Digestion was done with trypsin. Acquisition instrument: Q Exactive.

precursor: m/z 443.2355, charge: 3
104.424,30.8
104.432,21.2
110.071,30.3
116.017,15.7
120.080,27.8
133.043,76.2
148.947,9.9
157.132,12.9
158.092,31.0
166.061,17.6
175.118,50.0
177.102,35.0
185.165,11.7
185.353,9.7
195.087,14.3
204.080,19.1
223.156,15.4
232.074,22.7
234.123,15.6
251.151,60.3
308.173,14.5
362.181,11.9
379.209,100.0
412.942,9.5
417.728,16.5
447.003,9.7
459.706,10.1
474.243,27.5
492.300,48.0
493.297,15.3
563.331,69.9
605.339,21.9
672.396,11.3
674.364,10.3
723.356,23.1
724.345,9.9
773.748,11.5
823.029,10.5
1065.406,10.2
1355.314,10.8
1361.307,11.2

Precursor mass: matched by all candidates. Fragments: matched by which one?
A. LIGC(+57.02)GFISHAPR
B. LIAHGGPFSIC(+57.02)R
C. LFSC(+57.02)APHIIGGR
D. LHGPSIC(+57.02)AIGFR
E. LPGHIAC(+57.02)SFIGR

The peptide is LHGPSIC(+57.02)AIGFR (D).

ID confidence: confident
Marked peaks:
110.071 → imm H
120.080 → imm F
133.043 → imm C(cam)
158.092 → y1-NH3
175.118 → y1
195.087 → internal HG
204.080 → internal C(+57.02)A-CO
223.156 → a2
232.074 → internal C(+57.02)A
251.151 → b2
308.173 → b3
362.181 → y6^2+
379.209 → y3
474.243 → b5-H2O
492.300 → y4
563.331 → y5
605.339 → b6
723.356 → y6